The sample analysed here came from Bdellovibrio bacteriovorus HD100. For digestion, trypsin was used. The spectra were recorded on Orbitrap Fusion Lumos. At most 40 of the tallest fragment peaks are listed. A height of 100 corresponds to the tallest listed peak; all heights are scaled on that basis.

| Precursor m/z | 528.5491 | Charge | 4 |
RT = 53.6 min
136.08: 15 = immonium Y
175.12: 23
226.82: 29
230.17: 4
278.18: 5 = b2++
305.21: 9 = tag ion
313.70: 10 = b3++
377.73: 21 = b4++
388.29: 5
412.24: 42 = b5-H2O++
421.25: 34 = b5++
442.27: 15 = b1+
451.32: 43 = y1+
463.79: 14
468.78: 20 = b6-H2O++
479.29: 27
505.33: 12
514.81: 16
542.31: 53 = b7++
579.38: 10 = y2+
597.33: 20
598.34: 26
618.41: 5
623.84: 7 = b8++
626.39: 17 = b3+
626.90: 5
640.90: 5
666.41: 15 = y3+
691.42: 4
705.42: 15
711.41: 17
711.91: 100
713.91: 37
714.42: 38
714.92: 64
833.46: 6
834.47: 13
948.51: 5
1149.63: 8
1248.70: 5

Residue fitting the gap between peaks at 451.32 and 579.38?
Measured gap 128.06 versus residue mass 128.06: a match to glutamine (Q).

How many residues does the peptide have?
It contains 13 residues.

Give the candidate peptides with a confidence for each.
(tmtpro)-HLAQSIEYAQSQK(tmtpro)
Conf.: 0.99

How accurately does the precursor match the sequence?
Compared with the calculated m/z (528.5490), the error amounts to +0.2 ppm.